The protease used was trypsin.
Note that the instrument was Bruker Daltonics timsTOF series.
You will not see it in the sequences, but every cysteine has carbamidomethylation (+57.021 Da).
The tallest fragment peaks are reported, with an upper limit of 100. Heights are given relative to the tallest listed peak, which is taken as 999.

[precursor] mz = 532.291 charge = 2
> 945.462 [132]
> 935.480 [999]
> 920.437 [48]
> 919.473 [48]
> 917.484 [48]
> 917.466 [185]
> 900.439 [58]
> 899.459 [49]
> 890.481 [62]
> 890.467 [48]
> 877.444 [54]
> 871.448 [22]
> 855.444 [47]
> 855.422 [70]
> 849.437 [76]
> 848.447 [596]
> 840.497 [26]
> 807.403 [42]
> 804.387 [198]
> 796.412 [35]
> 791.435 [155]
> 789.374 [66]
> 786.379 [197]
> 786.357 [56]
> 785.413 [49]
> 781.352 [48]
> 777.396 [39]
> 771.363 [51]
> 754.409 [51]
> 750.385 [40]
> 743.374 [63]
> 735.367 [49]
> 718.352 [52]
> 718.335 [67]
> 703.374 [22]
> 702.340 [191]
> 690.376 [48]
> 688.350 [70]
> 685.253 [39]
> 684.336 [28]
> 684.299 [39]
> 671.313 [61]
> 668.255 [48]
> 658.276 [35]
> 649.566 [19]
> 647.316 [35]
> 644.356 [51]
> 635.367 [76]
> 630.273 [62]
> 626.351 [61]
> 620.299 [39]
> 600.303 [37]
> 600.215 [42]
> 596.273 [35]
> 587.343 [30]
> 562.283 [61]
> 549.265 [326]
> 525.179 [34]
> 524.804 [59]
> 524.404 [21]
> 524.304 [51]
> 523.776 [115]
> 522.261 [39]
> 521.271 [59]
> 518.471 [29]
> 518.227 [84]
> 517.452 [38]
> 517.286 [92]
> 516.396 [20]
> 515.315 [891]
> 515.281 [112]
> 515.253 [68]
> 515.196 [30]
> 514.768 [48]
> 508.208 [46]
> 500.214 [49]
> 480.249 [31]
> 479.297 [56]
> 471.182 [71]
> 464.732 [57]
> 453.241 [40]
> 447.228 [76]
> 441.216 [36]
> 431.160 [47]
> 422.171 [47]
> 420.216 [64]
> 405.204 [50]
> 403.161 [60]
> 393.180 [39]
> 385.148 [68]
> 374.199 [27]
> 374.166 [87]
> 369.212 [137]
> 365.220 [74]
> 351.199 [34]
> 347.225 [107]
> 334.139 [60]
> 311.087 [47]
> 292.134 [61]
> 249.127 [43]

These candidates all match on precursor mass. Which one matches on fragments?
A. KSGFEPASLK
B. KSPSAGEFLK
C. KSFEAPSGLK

Best fit: A

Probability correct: 0.99
Fragment annotation:
  334.139 internal GFE
  347.225 y3
  369.212 internal PASL
  374.166 internal FEP
  420.216 b4
  515.315 y5
  521.271 a5
  523.776 parent-NH3(2+)
  549.265 b5
  626.351 y6-H2O
  644.356 y6
  786.379 b8-H2O
  791.435 y7
  804.387 b8
  848.447 y8
  899.459 b9-H2O
  900.439 b9-NH3
  917.466 b9
  935.480 y9